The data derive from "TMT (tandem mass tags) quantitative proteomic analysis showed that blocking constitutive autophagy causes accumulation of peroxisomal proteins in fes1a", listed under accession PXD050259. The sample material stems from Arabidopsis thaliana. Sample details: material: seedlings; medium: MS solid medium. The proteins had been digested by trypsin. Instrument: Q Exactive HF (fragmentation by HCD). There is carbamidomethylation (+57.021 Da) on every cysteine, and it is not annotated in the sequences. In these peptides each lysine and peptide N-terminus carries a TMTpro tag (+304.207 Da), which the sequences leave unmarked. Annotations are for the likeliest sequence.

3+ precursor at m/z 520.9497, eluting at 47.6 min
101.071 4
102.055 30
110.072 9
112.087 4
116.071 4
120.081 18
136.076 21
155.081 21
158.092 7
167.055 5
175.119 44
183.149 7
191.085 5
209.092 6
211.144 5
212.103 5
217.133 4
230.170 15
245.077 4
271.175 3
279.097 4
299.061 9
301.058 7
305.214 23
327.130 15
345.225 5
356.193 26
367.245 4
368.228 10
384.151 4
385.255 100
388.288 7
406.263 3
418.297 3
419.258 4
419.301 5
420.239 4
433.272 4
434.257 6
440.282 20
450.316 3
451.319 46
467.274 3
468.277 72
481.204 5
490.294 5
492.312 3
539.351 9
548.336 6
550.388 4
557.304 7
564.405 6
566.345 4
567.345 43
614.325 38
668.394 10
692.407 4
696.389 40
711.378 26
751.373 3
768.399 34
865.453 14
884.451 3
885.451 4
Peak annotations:
102.055 → imm(E)
112.087 → imm(R-NH3)
136.076 → imm(Y)
155.081 → int. PG
158.092 → y1-NH3
175.119 → y1
183.149 → int. PI-CO
211.144 → int. PI
212.103 → int. GPG
271.175 → y2-NH3
305.214 → cleaved tag
327.130 → int. PGGD
356.193 → y7 2+
367.245 → y3-H2O
368.228 → y3-NH3
385.255 → y3
440.282 → a1
468.277 → b1
481.204 → int. PGPGGD
539.351 → a2
557.304 → y5
567.345 → b2
614.325 → y6
668.394 → a3
696.389 → b3
711.378 → y7
751.373 → y8-NH3
768.399 → y8
865.453 → y9
Top hit: YVEPGPGGDPIR
Est. probability: 0.99
Not ruled out: none in contention
Modifications: only the fixed ones; Formula: C64[13C]7H110N16[15N]2O21; Monoisotopic mass: 1559.8268 Da; Explained intensity: 74%; Bonds covered: 9 of 11; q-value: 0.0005; Neutral mass: 1559.827 Da